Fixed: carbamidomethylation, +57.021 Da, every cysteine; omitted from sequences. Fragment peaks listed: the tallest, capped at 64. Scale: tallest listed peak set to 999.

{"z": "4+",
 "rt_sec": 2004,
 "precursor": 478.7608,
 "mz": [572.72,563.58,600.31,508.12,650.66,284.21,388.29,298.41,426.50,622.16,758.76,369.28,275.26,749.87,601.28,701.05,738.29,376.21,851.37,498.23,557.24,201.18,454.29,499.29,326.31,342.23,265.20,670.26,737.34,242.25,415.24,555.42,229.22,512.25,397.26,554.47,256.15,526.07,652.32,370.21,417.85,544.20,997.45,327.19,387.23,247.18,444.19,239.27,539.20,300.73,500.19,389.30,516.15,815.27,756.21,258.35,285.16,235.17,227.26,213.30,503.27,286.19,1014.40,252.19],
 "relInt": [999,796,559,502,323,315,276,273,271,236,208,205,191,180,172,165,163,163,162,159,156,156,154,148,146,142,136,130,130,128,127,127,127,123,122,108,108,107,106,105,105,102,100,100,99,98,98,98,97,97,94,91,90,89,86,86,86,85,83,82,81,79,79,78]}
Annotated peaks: {"275.26": "y2 +KK", "388.29": "y3 +L", "503.27": "y4 +D", "252.19": "y4^2", "600.31": "y5 +P", "737.34": "y6 +H", "851.37": "y7 +N", "1014.40": "y8 +Y", "508.12": "y8^2", "572.72": "y9^2 +E", "622.16": "y10^2 +V", "650.66": "y11^2 +G", "701.05": "y12^2 +T", "758.76": "y13^2 +D", "815.27": "y14^2 +I", "284.21": "b3 +VAI", "397.26": "b4 +I", "512.25": "b5 +D", "670.26": "b7 +TG", "563.58": "y9-H2O^2", "652.32": "b7-H2O", "256.15": "a3", "369.28": "y6^2 or a4", "389.30": "y3 M+1", "601.28": "y5 M+1"}
First choice: VAIIDTGVEYNHPDLKK (0.99)
Error: +2.0 ppm | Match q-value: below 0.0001 | Measured neutral mass: 1911.014 Da

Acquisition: In terms of species, the sample is from Bacillus subtilis subsp. subtilis NCIB 3610 = ATCC 6051 = DSM 10. Experimental condition: strain: NCIB 3610; material: pellicle biofilm cells; time: 32 h. For digestion, trypsin was used. The technique used to fragment the peptides was HCD. Low-resolution MS/MS; allow 0.5 m/z on fragment masses.